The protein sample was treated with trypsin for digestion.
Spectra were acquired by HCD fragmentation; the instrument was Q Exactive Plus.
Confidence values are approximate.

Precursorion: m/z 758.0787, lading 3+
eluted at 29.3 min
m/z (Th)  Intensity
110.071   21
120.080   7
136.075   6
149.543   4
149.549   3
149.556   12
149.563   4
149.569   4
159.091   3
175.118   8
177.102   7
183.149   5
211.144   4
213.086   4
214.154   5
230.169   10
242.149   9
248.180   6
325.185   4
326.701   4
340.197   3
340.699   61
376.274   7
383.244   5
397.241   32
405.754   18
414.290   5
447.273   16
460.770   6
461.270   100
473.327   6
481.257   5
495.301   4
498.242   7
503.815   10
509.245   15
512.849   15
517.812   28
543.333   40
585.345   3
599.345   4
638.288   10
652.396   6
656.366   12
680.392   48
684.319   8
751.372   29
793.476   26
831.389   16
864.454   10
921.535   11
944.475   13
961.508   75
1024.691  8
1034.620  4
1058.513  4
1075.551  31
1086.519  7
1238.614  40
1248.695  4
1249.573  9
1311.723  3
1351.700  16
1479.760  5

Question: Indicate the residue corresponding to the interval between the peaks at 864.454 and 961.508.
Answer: Between the peaks lies a gap of 97.054, matching proline (P), for which the residue mass is 97.053.

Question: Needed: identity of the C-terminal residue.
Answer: Arginine, symbol R.

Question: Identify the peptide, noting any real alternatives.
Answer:
* [TMT6plex]-ALEHLQIYNPILEYGNR	0.99

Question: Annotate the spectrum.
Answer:
110.071 → Imm-H
136.075 → Imm-Y
175.118 → y1
183.149 → int(PI-CO)
211.144 → int(PI)
214.154 → int(LQ-CO)
230.169 → cleaved tag
242.149 → int(LQ)
325.185 → int(NPI)
340.699 → b4(2+)
397.241 → b5(2+)
414.290 → b2
461.270 → b6(2+)
481.257 → y8(2+)
509.245 → y4
517.812 → b7(2+)
543.333 → b3
599.345 → b8(2+)
638.288 → y5
652.396 → a4
656.366 → b9(2+)
680.392 → b4
751.372 → y6
793.476 → b5
864.454 → y7
921.535 → b6
944.475 → y8-NH3
961.508 → y8
1034.620 → b7
1075.551 → y9
1238.614 → y10
1311.723 → b9
1351.700 → y11
1479.760 → y12

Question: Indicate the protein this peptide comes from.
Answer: Methylenetetrahydrofolate dehydrogenase [NAD(+)] (CTHT_0009210, G0S093, Chaetomium thermophilum), residues 168 to 184.

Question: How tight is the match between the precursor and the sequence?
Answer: Theoretical m/z = 758.0811, thus error = -3.2 ppm.

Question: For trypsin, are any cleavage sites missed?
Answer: No.